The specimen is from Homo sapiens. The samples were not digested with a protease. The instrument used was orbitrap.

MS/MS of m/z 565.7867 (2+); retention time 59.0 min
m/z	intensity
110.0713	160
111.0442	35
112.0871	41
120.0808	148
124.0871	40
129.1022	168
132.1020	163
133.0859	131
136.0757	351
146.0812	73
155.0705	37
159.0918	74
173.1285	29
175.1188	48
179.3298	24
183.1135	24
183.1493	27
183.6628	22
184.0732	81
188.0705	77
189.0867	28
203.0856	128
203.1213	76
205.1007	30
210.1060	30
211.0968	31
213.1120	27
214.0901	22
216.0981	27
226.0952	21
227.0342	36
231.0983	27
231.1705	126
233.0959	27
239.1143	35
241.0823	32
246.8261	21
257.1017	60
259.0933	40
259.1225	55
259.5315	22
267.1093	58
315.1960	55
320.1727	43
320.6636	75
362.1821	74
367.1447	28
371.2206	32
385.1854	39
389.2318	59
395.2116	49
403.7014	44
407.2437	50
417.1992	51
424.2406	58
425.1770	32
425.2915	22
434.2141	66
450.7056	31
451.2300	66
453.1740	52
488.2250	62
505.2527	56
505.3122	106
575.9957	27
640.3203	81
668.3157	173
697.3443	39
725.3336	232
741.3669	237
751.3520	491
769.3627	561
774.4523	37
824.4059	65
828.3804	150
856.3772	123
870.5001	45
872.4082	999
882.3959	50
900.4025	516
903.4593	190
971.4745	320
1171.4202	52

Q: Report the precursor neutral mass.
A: In daltons, 1129.559, from (m/z − 1.00728) × 2.

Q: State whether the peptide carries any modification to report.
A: Modifications to report: none.

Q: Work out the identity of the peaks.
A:
y1 +L: 132.10
y2 +V: 231.17
b2 +YR: 320.17
b3 +N: 434.21
b4 +A: 505.25
b5 +Y: 668.32
b6 +T: 769.36
b6++: 385.19
b7 +M: 900.40
b7++: 450.71
b4-NH3: 488.23
b6-H2O: 751.35
b7-H2O: 882.40
a5: 640.32
a6: 741.37
a7: 872.41
imm R-NH3: 112.09
imm Y: 136.08

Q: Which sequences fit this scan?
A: YRNAYTMVL, secure, 99%

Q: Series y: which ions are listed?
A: y1 and y2.